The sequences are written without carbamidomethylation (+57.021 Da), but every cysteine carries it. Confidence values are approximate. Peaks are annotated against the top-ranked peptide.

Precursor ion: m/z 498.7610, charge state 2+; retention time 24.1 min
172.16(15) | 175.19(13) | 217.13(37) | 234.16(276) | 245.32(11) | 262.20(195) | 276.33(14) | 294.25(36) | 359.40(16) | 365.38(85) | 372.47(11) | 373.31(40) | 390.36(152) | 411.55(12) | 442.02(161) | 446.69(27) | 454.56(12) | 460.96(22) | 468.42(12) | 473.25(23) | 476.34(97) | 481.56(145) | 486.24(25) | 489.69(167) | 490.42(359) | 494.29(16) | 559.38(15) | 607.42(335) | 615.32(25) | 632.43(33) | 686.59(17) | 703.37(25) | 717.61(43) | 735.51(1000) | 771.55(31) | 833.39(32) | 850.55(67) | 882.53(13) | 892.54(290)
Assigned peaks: 294.25 = y(2) +FK | 365.38 = y(3) +A | 607.42 = y(5) +IE | 735.51 = y(6) +Q | 442.02 = y(7)++ +F | 262.20 = b(2) +NF | 390.36 = b(3) +Q | 632.43 = b(5) +IE | 703.37 = b(6) +A | 850.55 = b(7) +F | 476.34 = y(4)-H2O | 717.61 = y(6)-H2O | 373.31 = b(3)-NH3 | 486.24 = b(4)-NH3 | 615.32 = b(5)-NH3 | 833.39 = b(7)-NH3 | 234.16 = a(2) | 489.69 = p-H2O++
Candidates:
1. NFQIEAFK	near certain
Modified residues: none; Error: -0.2 ppm; Explained intensity: 72%; Bond coverage: 6 of 7; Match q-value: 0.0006; Observed mass: 995.507 Da; Stretches of unproven order: I4-E5

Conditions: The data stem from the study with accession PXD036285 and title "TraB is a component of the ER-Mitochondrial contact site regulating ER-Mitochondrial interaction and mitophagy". The origin of the sample is Arabidopsis thaliana. The sample: material: cell suspension culture; strain: PSB-D. Cleaved with trypsin. Acquisition was done on LTQ Orbitrap Velos. Fragment m/z values are accurate only to about 0.5.